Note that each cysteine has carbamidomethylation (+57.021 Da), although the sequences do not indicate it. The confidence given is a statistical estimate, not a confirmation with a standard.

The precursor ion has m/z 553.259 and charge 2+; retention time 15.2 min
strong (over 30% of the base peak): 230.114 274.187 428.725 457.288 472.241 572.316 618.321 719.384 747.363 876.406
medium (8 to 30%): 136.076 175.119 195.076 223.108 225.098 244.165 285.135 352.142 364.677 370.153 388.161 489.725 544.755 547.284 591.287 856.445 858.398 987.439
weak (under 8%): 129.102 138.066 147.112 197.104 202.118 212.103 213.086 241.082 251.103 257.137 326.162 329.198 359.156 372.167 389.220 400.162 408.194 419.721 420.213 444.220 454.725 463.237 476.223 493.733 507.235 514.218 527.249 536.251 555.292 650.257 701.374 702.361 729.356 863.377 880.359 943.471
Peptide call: TQEEAGTDVR
Match confidence: 99%
Alternatives: none close
PTMs: none
Theoretical neutral mass: 1104.5047 Da
Backbone bonds with an ion: 6 of 9
Taxon: Dicentrarchus labrax
Fragment ions:
175.119	y1
274.187	y2
547.284	y5
618.321	y6
747.363	y7
876.406	y8
230.114	b2
359.156	b3
729.356	y7-18
858.398	y8-18
987.439	y9-17
493.733	y9-18^2+
212.103	b2-18
213.086	b2-17
202.118	a2

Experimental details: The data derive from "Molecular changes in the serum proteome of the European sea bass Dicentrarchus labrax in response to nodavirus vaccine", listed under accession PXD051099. The sample originates from Dicentrarchus labrax. Sample details: material: blood serum. The peptides result from digestion with trypsin. Tandem mass spectra were obtained on Orbitrap Exploris 480.